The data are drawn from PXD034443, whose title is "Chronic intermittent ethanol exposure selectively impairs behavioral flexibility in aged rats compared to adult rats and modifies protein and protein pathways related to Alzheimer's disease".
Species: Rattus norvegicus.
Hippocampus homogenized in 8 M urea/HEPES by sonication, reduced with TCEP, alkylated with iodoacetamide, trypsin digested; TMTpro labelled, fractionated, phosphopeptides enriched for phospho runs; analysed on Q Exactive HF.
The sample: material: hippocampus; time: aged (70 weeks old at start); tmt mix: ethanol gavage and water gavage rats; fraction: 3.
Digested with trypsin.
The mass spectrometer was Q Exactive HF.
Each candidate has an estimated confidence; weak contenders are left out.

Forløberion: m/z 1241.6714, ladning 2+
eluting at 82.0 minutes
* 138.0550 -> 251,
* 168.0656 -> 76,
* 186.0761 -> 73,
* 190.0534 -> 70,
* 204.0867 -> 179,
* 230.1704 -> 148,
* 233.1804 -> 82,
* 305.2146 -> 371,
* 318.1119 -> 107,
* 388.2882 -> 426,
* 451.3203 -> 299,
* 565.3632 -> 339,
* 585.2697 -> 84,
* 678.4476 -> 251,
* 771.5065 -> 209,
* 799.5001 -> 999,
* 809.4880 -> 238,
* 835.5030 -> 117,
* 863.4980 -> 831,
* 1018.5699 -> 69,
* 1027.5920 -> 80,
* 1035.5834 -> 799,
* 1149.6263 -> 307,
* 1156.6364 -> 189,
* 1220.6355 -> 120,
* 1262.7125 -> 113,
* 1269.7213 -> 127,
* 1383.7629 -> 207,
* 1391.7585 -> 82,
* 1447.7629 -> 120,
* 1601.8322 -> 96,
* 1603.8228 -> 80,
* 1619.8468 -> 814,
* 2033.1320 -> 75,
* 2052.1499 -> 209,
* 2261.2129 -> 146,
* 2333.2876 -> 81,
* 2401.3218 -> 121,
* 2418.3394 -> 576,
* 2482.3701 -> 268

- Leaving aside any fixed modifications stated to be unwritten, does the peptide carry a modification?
  Yes, it has acetylation on the N-terminus, oxidation on M1, a TMTpro tag on K4 and a TMTpro tag on K15.

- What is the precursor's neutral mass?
  By the relation M = (m/z − 1.00728) × 2, M is 2481.328 Da.

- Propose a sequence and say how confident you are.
  1) [Acetyl]-M[Oxidation]QLK[TMTpro]PMEINPEMLNK[TMTpro] (confidence 99%)

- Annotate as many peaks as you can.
  b4-CH4SO at 799.5001, b4 at 863.4980, y11 at 1619.8468, y6 at 1035.5834, whole tag at 305.2146, y2 at 565.3632, y7 at 1149.6263, y1 at 451.3203, y3 at 678.4476, y4 at 809.4880, y12 at 2052.1499, internal QLK[TMTpro]P at 771.5065, b9-CH4SO at 1383.7629, b7-CH4SO at 1156.6364, b8-CH4SO at 1269.7213, b9 at 1447.7629, b7 at 1220.6355, a4 at 835.5030, y8 at 1262.7125, b2 at 318.1119, y11-H2O at 1601.8322, internal PMEIN at 585.2697, y9 at 1391.7585, b6-CH4SO at 1027.5920, b1 at 190.0534

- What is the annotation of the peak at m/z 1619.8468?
  The peak at m/z 1619.8468 is assigned to y11, which represents the last 11 residues (PMEINPEMLNK), charge 1+.